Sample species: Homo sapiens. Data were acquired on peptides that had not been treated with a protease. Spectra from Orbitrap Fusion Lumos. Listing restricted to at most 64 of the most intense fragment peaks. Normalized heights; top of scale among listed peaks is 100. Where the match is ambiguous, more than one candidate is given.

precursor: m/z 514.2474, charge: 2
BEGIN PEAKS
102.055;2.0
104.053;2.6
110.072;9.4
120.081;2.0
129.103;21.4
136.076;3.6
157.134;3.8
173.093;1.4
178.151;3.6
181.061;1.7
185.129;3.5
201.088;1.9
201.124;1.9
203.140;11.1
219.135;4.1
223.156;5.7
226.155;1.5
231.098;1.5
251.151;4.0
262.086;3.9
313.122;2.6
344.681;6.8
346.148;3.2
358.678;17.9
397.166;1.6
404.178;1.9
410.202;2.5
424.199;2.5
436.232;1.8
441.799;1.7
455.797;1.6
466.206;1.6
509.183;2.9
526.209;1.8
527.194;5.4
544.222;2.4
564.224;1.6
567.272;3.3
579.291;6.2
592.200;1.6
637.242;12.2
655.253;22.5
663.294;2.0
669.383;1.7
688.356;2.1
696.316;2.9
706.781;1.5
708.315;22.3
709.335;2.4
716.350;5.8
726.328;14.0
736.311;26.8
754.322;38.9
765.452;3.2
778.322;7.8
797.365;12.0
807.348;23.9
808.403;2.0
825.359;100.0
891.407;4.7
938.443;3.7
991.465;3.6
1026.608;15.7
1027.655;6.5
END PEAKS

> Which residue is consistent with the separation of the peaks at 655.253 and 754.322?
With a residue mass of 99.068, valine (V) matches the gap of 99.069.

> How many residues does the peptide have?
Peptide length = 9 residues.

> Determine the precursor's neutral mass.
First m/z − 1.00728, then × 2: 1026.480 Da.

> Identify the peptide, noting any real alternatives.
EEMHQVAIA, 0.99

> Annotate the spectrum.
  825.359 b(7)+
  754.322 b(6)+
  736.311 b(6)-H2O+
  807.348 b(7)-H2O+
  655.253 b(5)+
  726.328 a(6)+
  637.242 b(5)-H2O+
  797.365 a(7)+
  203.140 y(2)+
  110.072 immonium H
  527.194 b(4)+
  938.443 b(8)+
  185.129 y(2)-H2O+
  509.183 b(4)-H2O+
  104.053 immonium M
  102.055 a(1)+
  404.178 b(7)-H2O++
  436.232 int(HQVA)
  526.209 int(EMHQ)
  397.166 int(MHQ)
  231.098 a(2)+